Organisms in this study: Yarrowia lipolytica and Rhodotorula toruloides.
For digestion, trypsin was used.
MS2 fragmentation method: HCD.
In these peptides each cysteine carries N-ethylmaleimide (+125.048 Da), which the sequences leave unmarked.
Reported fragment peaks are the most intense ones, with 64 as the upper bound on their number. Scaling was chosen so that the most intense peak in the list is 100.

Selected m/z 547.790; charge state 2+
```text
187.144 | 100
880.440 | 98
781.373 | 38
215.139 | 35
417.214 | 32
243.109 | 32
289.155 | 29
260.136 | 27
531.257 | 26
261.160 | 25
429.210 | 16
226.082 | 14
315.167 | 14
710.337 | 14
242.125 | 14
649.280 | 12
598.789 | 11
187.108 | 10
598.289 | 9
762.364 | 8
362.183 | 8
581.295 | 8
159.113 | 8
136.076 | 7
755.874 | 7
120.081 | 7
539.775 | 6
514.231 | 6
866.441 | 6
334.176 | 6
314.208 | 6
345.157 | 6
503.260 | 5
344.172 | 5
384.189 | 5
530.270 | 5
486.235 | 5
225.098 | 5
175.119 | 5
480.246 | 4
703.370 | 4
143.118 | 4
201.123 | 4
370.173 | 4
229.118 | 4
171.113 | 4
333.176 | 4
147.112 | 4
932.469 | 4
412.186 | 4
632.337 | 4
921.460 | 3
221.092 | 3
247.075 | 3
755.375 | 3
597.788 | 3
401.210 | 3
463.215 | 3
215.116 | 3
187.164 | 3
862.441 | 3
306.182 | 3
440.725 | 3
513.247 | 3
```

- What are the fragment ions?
  immonium F 120.081, internal-VA-CO 143.118, y1 147.112, internal-VA 171.113, a2 187.144, b2 215.139, b3 314.208, y3-H2O 315.167, y3 333.176, y8++ 440.725, y4-NH3 463.215, y4 480.246, y5 581.295, y6 710.337, y7 781.373, y8 880.440

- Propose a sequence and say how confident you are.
  TIVAETFADK (99%)

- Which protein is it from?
  Elongation factor 3 (RHTO0S_07e00760g, A0A061AZA9, Rhodotorula toruloides), residues 120 to 129; the same sequence is also encoded elsewhere (other genes: 1).

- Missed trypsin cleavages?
  Zero missed sites.